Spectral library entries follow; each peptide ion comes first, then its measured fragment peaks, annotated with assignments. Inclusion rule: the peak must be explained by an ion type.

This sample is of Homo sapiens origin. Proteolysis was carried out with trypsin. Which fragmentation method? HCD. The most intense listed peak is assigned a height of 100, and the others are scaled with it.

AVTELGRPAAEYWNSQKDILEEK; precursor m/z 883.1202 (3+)
101.07 [20] "immonium Q"
102.06 [15] "immonium E"
129.10 [61] "y1-H2O"
130.09 [24] "y1-NH3"
136.08 [91] "immonium Y"
143.12 [100] "a2"
147.11 [40] "y1"
159.09 [89] "immonium W"
171.11 [44] "b2"
201.12 [24] "int(VT)"
229.12 [14] "int(DI)"
231.10 [18] "int(TE)"
240.13 [23] "int(PAA)"
258.14 [49] "y2-H2O"
272.16 [16] "b3"
276.16 [35] "y2"
387.19 [24] "y3-H2O"
405.20 [16] "y3"
518.28 [26] "y4"
631.37 [24] "y5"
727.41 [25] "b7"
746.39 [28] "y6"
874.49 [19] "y7"
1008.99 [24] "b18^2"
1089.57 [28] "y9"
1095.58 [57] "b11"
1203.63 [23] "y10"
1239.12 [18] "y21^2"
1258.64 [53] "b12"
ID confidence: 99%

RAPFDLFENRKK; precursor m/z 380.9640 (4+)
120.08 [100] "immonium F"
129.10 [13] "y1-H2O"
130.09 [4] "y1-NH3"
147.11 [5] "y1"
200.15 [13] "a2"
228.14 [71] "b2"
325.20 [10] "b3"
328.69 [3] "y5-H2O^2"
337.70 [4] "y5^2"
402.23 [3] "y6-H2O^2"
411.23 [27] "y6^2"
444.27 [5] "a4"
467.78 [18] "y7^2"
472.27 [16] "b4"
516.28 [6] "y8-H2O^2"
525.29 [21] "y8^2"
545.35 [8] "y4"
587.29 [16] "b5"
674.39 [13] "y5"
821.46 [10] "y6"
ID confidence: 99%